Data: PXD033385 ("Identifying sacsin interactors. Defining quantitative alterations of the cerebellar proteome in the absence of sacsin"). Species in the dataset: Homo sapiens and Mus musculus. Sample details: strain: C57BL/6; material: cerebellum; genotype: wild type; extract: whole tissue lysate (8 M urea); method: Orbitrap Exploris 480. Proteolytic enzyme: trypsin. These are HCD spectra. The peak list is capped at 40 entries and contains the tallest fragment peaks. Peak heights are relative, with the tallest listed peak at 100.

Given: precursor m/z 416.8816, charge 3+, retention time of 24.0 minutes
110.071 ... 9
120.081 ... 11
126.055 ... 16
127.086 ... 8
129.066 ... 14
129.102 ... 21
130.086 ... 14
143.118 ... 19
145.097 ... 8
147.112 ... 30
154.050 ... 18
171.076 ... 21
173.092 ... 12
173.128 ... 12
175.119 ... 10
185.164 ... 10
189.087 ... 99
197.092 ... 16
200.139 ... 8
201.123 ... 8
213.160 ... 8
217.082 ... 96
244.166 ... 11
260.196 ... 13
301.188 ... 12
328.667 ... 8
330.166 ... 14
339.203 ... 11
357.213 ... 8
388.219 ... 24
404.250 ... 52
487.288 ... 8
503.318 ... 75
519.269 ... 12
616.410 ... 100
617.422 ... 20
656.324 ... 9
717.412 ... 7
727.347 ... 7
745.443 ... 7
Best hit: no reliable match